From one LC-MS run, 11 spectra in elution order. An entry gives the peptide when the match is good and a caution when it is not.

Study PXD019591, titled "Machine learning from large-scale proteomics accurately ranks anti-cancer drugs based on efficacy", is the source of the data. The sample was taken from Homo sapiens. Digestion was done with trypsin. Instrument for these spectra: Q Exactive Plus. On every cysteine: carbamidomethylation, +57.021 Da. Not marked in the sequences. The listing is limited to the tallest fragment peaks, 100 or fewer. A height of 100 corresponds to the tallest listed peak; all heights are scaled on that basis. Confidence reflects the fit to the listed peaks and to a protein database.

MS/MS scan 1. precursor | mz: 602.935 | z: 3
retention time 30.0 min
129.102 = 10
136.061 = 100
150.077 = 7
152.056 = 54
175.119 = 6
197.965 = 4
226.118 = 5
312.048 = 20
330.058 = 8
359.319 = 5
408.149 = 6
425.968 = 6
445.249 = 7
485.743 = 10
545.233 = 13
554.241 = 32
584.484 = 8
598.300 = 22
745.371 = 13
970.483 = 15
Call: QSTGS[Phospho]APQGPAYHGVNR [weak]; alternatively QS[Phospho]TGSAPQGPAYHGVNR [very weak]; alternatively QST[Phospho]GSAPQGPAYHGVNR [very weak]
The peaks do not settle the modification site.
Peak labels (first sequence):
m/z 598.30: y11²⁺
m/z 970.48: y9
m/z 745.37: y6
m/z 485.74: y9²⁺
m/z 445.25: y4
m/z 175.12: y1
m/z 226.12: internal-GPA

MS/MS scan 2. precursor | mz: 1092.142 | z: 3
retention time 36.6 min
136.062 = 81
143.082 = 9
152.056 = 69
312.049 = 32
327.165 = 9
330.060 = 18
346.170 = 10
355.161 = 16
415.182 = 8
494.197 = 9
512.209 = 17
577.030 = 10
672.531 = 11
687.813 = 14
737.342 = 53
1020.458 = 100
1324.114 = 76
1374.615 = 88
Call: AGSSASS[Phospho]PPSASSSPHPSAAVPAADPADSASGSSNK [very weak]; alternatively AGSS[Phospho]ASSPPSASSSPHPSAAVPAADPADSASGSSNK [very weak]; alternatively AGS[Phospho]SASSPPSASSSPHPSAAVPAADPADSASGSSNK [very weak]; alternatively AGSSAS[Phospho]SPPSASSSPHPSAAVPAADPADSASGSSNK [very weak]
The peaks do not settle the modification site.
Peak labels (first sequence):
m/z 1020.46: y11
m/z 1374.62: y15
m/z 1324.11: y29²⁺
m/z 737.34: y8
m/z 355.16: internal-PAAD
m/z 687.81: y15²⁺
m/z 143.08: internal-AA
m/z 327.17: internal-PSAA

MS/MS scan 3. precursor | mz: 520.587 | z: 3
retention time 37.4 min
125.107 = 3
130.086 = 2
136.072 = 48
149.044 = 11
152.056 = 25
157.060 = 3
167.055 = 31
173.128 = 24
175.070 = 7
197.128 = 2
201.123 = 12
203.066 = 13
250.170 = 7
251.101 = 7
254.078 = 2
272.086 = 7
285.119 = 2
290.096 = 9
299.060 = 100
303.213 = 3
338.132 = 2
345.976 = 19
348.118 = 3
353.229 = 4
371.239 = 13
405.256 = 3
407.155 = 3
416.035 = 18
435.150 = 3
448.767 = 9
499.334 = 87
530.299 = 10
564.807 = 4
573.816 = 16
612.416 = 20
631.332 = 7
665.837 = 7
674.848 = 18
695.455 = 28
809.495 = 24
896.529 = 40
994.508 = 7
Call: LSDSYSNT[Phospho]LPVRK [very strong]
Peak labels:
m/z 499.33: y4
m/z 896.53: y8-H3PO4
m/z 695.46: y6-H3PO4
m/z 173.13: a2
m/z 809.50: y7-H3PO4
m/z 612.42: y5
m/z 674.85: y12-H3PO4²⁺
m/z 573.82: y10-H3PO4²⁺
m/z 203.07: internal-SD
m/z 201.12: b2
m/z 530.30: y9-H3PO4²⁺
m/z 290.10: internal-SDS
m/z 448.77: y8-H3PO4²⁺
m/z 251.10: internal-SY
m/z 250.17: y4²⁺
m/z 175.07: internal-SD-CO
m/z 631.33: y11-H3PO4²⁺
m/z 994.51: y8
m/z 272.09: internal-SDS-H2O
m/z 353.23: internal-PVR
m/z 405.26: y7-H3PO4²⁺
m/z 303.21: y2
m/z 197.13: internal-PV
m/z 130.09: y1-NH3
m/z 338.13: internal-SYS

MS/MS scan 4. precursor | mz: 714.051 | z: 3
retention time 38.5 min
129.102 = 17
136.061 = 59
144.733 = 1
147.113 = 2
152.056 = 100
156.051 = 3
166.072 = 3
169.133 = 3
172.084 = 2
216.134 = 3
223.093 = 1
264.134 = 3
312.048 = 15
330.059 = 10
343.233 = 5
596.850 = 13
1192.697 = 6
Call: KSPSGPVKS[Phospho]PPLSPVGTTPVK [very weak]; alternatively KSPS[Phospho]GPVKSPPLSPVGTTPVK [very weak]
The peaks do not settle the modification site.
Peak labels (first sequence):
m/z 129.10: y1-H2O
m/z 596.85: y12²⁺
m/z 1192.70: y12
m/z 343.23: y3
m/z 216.13: b2
m/z 147.11: y1

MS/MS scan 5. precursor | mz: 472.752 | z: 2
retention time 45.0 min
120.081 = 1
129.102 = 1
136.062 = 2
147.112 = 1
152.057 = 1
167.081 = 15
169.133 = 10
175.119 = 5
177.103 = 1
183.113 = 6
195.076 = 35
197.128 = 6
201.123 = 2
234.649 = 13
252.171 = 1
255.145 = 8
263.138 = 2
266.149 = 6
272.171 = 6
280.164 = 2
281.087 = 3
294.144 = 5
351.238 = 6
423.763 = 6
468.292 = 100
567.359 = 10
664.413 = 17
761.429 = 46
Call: LS[Phospho]PVPVPR [very strong]
Peak labels:
m/z 468.29: y4
m/z 664.41: y6
m/z 234.65: y4²⁺
m/z 169.13: internal-PV-CO
m/z 567.36: y5
m/z 255.15: y2-NH3
m/z 197.13: internal-PV
m/z 423.76: prec-H3PO4²⁺
m/z 183.11: b2-H3PO4
m/z 272.17: y2
m/z 175.12: y1
m/z 281.09: b2
m/z 280.16: b3-H3PO4

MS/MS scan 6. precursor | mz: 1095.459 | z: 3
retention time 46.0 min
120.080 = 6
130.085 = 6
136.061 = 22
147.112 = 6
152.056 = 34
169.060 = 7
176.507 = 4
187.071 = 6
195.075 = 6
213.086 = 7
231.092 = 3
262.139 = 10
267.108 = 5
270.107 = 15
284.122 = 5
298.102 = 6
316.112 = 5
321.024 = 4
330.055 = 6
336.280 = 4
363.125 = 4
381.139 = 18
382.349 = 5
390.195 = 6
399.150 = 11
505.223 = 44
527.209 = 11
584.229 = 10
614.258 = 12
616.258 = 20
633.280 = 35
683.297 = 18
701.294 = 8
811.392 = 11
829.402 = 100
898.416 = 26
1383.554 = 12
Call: EGETQGVAFEHESPADFQNSQS[Phospho]PVQDQDK [strong]
Peak labels:
m/z 829.40: y7
m/z 505.22: y4
m/z 633.28: y5
m/z 898.42: y8-H3PO4
m/z 616.26: y5-NH3
m/z 683.30: b7-H2O
m/z 811.39: y7-H2O
m/z 527.21: b5-H2O
m/z 399.15: b4-H2O
m/z 584.23: b6-H2O
m/z 262.14: y2
m/z 701.29: b13²⁺
m/z 169.06: b2-H2O
m/z 187.07: b2
m/z 130.09: y1-NH3
m/z 298.10: b3-H2O
m/z 147.11: y1
m/z 120.08: imm. F
m/z 390.20: y3
m/z 316.11: b3
m/z 267.11: internal-EH
m/z 284.12: internal-PAD

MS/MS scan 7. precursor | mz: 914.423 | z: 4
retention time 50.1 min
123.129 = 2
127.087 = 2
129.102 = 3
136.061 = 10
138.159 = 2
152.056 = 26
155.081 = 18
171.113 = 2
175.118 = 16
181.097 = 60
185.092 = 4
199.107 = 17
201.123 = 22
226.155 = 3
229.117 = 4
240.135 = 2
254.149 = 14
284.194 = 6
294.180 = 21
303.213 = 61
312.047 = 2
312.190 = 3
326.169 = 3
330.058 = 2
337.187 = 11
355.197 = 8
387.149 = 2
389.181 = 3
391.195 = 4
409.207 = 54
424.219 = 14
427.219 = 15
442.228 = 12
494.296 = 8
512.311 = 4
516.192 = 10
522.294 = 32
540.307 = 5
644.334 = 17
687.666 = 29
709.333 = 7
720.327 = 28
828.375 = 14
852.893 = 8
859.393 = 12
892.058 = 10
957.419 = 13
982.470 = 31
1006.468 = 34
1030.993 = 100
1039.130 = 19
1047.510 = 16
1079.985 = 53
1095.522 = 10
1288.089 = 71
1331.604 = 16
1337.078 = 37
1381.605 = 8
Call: DLPTIPGVTSPSSDEPPMEASQSHLRNS[Phospho]PEDKR [moderate]; alternatively DLPTIPGVTSPSSDEPPMEASQS[Phospho]HLRNSPEDKR [very weak]; alternatively DLPTIPGVTSPSSDEPPMEAS[Phospho]QSHLRNSPEDKR [very weak]
The peaks do not settle the modification site.
Peak labels (first sequence):
m/z 1030.99: y18-H3PO4²⁺
m/z 303.21: y2
m/z 181.10: internal-PT-H2O
m/z 409.21: b4-H2O
m/z 1079.99: y18²⁺
m/z 522.29: b5-H2O
m/z 982.47: y17-H3PO4²⁺
m/z 720.33: y18³⁺
m/z 201.12: a2
m/z 294.18: internal-LPT-H2O
m/z 1039.13: y28³⁺
m/z 155.08: internal-PG
m/z 644.33: y5
m/z 199.11: internal-PT
m/z 175.12: y1
m/z 427.22: b4
m/z 254.15: internal-PGV
m/z 442.23: internal-PGVTS
m/z 1095.52: y19-H3PO4²⁺
m/z 516.19: internal-PSSDE
m/z 892.06: y23³⁺
m/z 852.89: y14²⁺
m/z 355.20: internal-PGVT
m/z 540.31: b5
m/z 229.12: b2
m/z 185.09: internal-SP
m/z 312.19: internal-LPT
m/z 326.17: b3
m/z 387.15: internal-PSSD
m/z 127.09: internal-PG-CO
m/z 171.11: internal-PT-CO

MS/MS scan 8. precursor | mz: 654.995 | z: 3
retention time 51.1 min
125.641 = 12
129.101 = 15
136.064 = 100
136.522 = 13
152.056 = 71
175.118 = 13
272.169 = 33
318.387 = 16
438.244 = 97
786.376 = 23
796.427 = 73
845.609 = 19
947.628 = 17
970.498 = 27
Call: KGEMPVSGLAVGSTLPS[Phospho]PR [strong]
Peak labels:
m/z 438.24: y4-H3PO4
m/z 796.43: y8-H3PO4
m/z 272.17: y2
m/z 970.50: b10
m/z 786.38: b8
m/z 175.12: y1

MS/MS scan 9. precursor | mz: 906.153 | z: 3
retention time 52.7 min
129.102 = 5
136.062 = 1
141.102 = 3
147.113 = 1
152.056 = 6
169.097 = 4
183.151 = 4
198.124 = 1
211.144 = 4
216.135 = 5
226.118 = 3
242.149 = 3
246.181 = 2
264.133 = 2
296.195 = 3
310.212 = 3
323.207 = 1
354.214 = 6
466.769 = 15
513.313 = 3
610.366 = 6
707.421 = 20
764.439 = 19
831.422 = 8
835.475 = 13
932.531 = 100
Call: SKS[Phospho]PPKVPIVIQDDSLPAGPPPQIR [moderate]; alternatively SKSPPKVPIVIQDDS[Phospho]LPAGPPPQIR [very weak]
The peaks do not settle the modification site.
Peak labels (first sequence):
m/z 932.53: y9
m/z 707.42: y6
m/z 764.44: y7
m/z 466.77: y9²⁺
m/z 835.48: y8
m/z 354.21: y6²⁺
m/z 610.37: y5
m/z 216.14: b2
m/z 183.15: internal-PI-CO
m/z 169.10: internal-PA
m/z 211.14: internal-PI
m/z 513.31: y4
m/z 310.21: internal-VPI
m/z 141.10: internal-PA-CO
m/z 226.12: internal-PQ
m/z 242.15: internal-IQ
m/z 323.21: internal-PPK
m/z 198.12: b2-H2O

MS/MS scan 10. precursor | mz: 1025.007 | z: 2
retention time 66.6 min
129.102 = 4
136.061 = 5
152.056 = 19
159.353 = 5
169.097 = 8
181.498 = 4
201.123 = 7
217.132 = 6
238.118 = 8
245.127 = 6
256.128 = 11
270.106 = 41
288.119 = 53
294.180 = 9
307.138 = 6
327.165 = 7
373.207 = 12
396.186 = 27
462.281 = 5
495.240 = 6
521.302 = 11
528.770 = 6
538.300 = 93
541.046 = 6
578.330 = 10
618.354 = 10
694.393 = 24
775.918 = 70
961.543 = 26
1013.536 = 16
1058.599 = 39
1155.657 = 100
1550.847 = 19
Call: ATDIPASAS[Phospho]PPPVAGVPFFK [weak]; alternatively ATDIPAS[Phospho]ASPPPVAGVPFFK [very weak]
The peaks do not settle the modification site.
Peak labels (first sequence):
m/z 1155.66: y11
m/z 538.30: y4
m/z 775.92: y16-H3PO4²⁺
m/z 288.12: b3
m/z 270.11: b3-H2O
m/z 1058.60: y10
m/z 961.54: y9
m/z 694.39: y6
m/z 1550.85: y16-H3PO4
m/z 256.13: internal-PAS
m/z 578.33: y11²⁺
m/z 294.18: y2
m/z 238.12: internal-PAS-H2O
m/z 169.10: internal-PA
m/z 327.17: internal-PASA
m/z 245.13: internal-PF
m/z 217.13: internal-PF-CO
m/z 129.10: y1-H2O

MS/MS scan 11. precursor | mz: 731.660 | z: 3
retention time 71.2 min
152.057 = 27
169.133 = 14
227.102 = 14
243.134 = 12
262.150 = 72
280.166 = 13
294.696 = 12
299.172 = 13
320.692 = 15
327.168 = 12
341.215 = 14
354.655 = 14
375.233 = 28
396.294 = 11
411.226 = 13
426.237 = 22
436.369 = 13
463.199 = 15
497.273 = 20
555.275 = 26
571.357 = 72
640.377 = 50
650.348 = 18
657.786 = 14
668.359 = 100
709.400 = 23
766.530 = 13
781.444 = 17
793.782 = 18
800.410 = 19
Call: S[Phospho]GSIVELIAGGGSSCS[Phospho]PVLSR [weak]; alternatively SGS[Phospho]IVELIAGGGSSCS[Phospho]PVLSR [weak]
The peaks do not settle the modification site.
Peak labels (first sequence):
m/z 668.36: b7-H3PO4
m/z 571.36: y5
m/z 262.15: y2
m/z 640.38: y6-H3PO4
m/z 375.23: y3
m/z 555.28: b6-H3PO4
m/z 426.24: b5-H3PO4
m/z 800.41: y7-H3PO4
m/z 781.44: b8-H3PO4
m/z 320.69: y6-H3PO4²⁺
m/z 657.79: y13²⁺
m/z 299.17: internal-IAGG
m/z 243.13: internal-EL
m/z 327.17: b4-H3PO4